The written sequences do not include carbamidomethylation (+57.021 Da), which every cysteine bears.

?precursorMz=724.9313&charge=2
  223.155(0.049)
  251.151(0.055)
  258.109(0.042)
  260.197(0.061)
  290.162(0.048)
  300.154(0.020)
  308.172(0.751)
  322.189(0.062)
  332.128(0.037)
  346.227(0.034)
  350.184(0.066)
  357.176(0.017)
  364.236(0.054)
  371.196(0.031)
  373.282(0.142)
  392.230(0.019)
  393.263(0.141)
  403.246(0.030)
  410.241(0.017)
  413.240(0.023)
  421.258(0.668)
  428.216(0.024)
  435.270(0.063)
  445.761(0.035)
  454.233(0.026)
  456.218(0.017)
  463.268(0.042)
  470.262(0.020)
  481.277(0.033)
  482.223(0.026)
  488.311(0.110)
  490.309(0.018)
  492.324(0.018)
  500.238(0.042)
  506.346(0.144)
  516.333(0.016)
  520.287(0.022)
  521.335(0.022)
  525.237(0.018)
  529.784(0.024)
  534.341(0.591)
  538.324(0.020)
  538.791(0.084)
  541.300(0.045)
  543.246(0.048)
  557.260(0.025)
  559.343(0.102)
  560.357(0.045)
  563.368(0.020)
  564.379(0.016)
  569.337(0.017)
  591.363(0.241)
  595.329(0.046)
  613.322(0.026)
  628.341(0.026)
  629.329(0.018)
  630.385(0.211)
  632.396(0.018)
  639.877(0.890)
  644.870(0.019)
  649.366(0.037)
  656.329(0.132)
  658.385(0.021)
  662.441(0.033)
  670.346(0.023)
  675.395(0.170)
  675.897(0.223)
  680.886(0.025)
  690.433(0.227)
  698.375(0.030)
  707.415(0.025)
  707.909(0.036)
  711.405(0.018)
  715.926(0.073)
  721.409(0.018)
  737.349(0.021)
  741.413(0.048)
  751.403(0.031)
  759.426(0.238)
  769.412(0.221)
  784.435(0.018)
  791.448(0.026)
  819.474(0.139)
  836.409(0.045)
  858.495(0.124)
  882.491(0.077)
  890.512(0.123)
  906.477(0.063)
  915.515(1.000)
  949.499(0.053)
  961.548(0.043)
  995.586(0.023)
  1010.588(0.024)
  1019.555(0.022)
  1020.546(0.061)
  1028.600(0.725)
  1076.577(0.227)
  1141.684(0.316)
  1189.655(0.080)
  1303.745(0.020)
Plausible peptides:
1. VAHLLGVEAADLLK [toss-up, 50%]
2. VAHLLGVEAADLIK [toss-up, 50%]
Leucine and isoleucine cannot be told apart here.
Peak labels (best match):
* 223.155 = int(HL-CO)
* 251.151 = int(HL)
* 258.109 = int(AAD)
* 260.197 = y2
* 290.162 = b3-H2O
* 300.154 = int(VEA)
* 308.172 = b3
* 322.189 = int(AHL)
* 357.176 = int(GVEA)
* 364.236 = int(HLL)
* 371.196 = int(VEAA)
* 373.282 = y3
* 393.263 = a4
* 403.246 = b4-H2O
* 410.241 = b8 2+
* 413.240 = int(ADLL)
* 421.258 = b4
* 435.270 = int(AHLL)
* 445.761 = b9 2+
* 481.277 = b10 2+
* 488.311 = y4
* 506.346 = a5
* 516.333 = b5-H2O
* 529.784 = b11-H2O 2+
* 534.341 = b5
* 538.791 = b11 2+
* 559.343 = y5
* 563.368 = a6
* 591.363 = b6
* 595.329 = b12 2+
* 630.385 = y6
* 639.877 = y12 2+
* 675.395 = y13 2+
* 675.897 = y13 2+ 13C
* 690.433 = b7
* 715.926 = parent-H2O 2+
* 741.413 = y7-H2O
* 759.426 = y7
* 819.474 = b8
* 858.495 = y8
* 890.512 = b9
* 915.515 = y9
* 961.548 = b10
* 1010.588 = y10-H2O
* 1028.600 = y10
* 1076.577 = b11
* 1141.684 = y11
* 1189.655 = b12

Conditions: The sample material stems from Adineta vaga. Sample conditions: material: whole animal soluble protein extract. The protein sample was treated with trypsin for digestion. The instrument was timsTOF Pro.